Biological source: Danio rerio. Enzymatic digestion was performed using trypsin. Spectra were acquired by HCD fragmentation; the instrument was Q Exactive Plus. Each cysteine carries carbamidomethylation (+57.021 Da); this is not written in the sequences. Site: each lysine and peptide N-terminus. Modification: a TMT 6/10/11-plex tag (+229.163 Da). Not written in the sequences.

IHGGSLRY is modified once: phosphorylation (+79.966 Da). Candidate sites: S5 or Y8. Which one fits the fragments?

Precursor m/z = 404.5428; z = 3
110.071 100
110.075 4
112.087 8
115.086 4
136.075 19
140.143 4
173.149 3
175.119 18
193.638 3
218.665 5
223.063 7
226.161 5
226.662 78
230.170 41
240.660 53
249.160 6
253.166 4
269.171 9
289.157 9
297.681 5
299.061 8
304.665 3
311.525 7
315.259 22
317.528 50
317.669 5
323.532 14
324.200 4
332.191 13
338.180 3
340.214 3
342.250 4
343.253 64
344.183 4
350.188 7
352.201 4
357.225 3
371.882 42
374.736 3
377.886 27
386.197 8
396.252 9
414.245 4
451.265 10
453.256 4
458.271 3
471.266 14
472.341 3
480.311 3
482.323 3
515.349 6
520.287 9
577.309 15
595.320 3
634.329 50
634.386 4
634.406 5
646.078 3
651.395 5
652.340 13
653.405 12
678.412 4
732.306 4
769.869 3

The fragment evidence, y2+ at 338.180 and y3+ at 451.265, agrees with S5 but not with Y8. S5 is the modified position, so the peptide reads IHGGS(ph)LRY.

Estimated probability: 0.99
Fragment assignments:
338.180  y2+
451.265  y3+
732.306  y6+
343.253  b1+
480.311  b2+
240.660  b2++
269.171  b3++
297.681  b4++
520.287  y4-H3PO4+
577.309  y5-H3PO4+
289.157  y5-H3PO4++
634.329  y6-H3PO4+
317.669  y6-H3PO4++
386.197  y7-H3PO4++
332.191  b5-H3PO4++
315.259  a1+
371.882  precursor-H3PO4+++
110.071  imm. H
112.087  imm. R-NH3
136.075  imm. Y
230.170  intact tag